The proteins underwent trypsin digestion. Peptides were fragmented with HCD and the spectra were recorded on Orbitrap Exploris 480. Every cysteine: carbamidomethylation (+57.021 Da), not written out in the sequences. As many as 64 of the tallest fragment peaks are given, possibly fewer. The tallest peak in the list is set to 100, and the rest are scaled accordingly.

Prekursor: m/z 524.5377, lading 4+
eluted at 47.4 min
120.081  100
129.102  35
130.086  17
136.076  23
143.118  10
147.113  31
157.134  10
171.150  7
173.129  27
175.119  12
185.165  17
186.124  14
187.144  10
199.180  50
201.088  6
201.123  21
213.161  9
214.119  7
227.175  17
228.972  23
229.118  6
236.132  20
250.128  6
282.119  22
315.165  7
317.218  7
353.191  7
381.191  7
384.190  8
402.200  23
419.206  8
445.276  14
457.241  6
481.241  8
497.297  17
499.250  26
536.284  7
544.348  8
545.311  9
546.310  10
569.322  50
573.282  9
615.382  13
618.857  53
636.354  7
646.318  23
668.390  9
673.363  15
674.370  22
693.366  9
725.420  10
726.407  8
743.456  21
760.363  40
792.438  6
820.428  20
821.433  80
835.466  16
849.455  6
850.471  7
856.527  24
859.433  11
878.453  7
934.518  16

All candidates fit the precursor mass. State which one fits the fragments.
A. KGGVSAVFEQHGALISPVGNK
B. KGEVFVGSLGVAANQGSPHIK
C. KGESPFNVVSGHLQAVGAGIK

Which one? C, KGESPFNVVSGHLQAVGAGIK.

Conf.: 99%
Marked peaks: imm(F) 120.08 | y1-H2O 129.10 | y1-NH3 130.09 | y1 147.11 | b2 186.12 | internal-NV 214.12 | b5++ 250.13 | internal-SGH 282.12 | b3 315.17 | y3 317.22 | internal-VSGH 381.19 | b4-H2O 384.19 | b4 402.20 | y5 445.28 | b5-H2O 481.24 | y10++ 497.30 | b5 499.25 | y6 544.35 | y12++ 569.32 | y7 615.38 | y13++ 618.86 | b6 646.32 | y14++ 668.39 | y15++ 725.42 | y8-NH3 726.41 | b7 760.36 | y9 856.53 | b8 859.43